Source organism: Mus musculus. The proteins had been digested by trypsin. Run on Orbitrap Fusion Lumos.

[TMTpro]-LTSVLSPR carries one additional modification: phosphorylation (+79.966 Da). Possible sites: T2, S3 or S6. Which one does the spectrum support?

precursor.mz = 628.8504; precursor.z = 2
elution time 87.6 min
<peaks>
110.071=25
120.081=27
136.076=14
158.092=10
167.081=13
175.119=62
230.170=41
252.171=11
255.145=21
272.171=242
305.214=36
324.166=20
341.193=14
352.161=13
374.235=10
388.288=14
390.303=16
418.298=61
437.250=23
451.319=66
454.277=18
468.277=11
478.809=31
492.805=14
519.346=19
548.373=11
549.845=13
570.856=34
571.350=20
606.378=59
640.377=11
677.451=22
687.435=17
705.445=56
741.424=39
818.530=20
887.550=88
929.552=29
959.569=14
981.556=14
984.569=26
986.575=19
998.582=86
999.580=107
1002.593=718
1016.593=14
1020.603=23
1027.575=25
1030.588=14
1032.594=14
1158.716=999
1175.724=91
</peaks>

With the modification at S6, the peptide reads [TMTpro]-LTSVLS[Phospho]PR. Modification at S6 explains b3 at 606.378, b4 at 705.445 and b5 at 818.530; modification at S3 does not. Take b3 at 606.378, b4 at 705.445 and b5 at 818.530: this evidence fits S6 and not T2.

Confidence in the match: secure
Ions assigned: y1-17 (158.092), y1 (175.119), y2-17 (255.145), y2 (272.171), intact tag (305.214), y3-98 (341.193), a1 (390.303), b1 (418.298), y4-98 (454.277), b2 (519.346), b3 (606.378), y6-98 (640.377), a4 (677.451), b4-18 (687.435), b4 (705.445), y7-98 (741.424), b5 (818.530), b6-98 (887.550)